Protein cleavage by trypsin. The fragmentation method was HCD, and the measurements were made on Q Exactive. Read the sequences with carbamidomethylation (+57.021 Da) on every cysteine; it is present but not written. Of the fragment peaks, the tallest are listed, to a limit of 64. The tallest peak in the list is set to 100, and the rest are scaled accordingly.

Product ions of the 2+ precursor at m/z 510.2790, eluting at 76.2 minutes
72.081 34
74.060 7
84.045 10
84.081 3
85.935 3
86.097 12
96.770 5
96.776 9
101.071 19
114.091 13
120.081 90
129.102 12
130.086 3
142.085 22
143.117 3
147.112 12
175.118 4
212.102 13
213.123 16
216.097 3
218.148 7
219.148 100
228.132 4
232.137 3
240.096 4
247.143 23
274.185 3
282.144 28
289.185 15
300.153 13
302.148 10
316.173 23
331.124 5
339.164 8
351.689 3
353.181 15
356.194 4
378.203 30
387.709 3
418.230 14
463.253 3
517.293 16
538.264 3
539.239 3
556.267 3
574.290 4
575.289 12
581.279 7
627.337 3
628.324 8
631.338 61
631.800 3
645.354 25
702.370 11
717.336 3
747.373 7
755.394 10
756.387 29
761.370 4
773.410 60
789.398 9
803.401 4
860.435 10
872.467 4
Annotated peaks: 147.112 [y1 +K] | 218.148 [y2 +A] | 289.185 [y3 +A] | 418.230 [y4 +E] | 517.293 [y5 +V] | 645.354 [y6 +Q] | 773.410 [y7 +Q] | 247.143 [b2 +FV] | 129.102 [y1-18] | 130.086 [y1-17] | 627.337 [y6-18] | 628.324 [y6-17] | 755.394 [y7-18] | 756.387 [y7-17] | 378.203 [y7-18^2+] | 219.148 [a2] | 228.132 [internal-VQ] | 282.144 [internal-VEA-18] | 300.153 [internal-VEA] | 72.081 [immonium V] | 84.045 [immonium E-18] | 84.081 [immonium K-17] | 101.071 [immonium Q] | 120.081 [immonium F]
Peptide: FVQQVEAAK
How sure: 99%
Not ruled out: none
Mods: none | Formula: C46H74N12O14 | Calculated monoisotopic mass: 1018.5447 Da | Precursor error: -1.3 ppm | Explained intensity: 63% | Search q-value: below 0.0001 | Residues whose order the peaks leave open: F1-V2